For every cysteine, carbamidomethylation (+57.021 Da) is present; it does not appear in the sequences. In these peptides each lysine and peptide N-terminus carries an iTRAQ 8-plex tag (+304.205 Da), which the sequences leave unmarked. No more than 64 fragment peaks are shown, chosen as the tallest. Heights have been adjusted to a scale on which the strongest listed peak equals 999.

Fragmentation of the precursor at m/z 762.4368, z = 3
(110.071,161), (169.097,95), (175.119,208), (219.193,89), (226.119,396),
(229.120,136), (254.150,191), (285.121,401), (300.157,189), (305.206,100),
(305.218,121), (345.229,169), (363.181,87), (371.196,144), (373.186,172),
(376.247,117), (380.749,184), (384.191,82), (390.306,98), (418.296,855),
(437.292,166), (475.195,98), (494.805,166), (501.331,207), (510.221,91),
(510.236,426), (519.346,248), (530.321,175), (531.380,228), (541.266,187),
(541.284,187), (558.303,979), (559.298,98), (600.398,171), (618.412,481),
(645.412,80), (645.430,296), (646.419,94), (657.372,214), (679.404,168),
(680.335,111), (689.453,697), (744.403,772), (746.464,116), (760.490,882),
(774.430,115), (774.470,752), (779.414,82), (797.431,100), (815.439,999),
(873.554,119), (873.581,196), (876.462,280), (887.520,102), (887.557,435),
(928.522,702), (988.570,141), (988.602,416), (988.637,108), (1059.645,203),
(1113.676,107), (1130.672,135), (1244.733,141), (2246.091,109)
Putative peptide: ITVAALDAANLLASVPASQR
Confidence in the match: almost certain, 99%
PTMs: only the fixed ones | Formula: C93[13C]7H173N28[15N]O31 | Calculated mass: 2284.3057 Da | Error: -7.5 ppm | Cleavages seen: 16 of 19 | Organism: Mus musculus | Neutral mass: 2284.289 Da | Residues the ladder does not order: P16-Q19
Assignments:
y8: 815.44
y5: 558.30
b5: 760.49
b1: 418.30
y7: 744.40
y9: 928.52
b4: 689.45
b3: 618.41
b7: 988.60
b2: 519.35
y6: 657.37
y1: 175.12
b2-H2O: 501.33
b8: 1059.65
b6: 873.58
int(ALD): 300.16
y5-NH3: 541.27
y3-NH3: 373.19
b3-H2O: 600.40
int(AALD): 371.20
b10: 1244.73
int(LD): 229.12
b9: 1130.67
y8-H2O: 797.43
a1: 390.31
int(PA): 169.10
int(PASQ): 384.19

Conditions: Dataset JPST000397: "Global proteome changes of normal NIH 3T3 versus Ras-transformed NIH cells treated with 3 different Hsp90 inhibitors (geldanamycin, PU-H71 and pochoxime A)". organism=Mus musculus. enzyme=trypsin. Which instrument? TripleTOF 5600.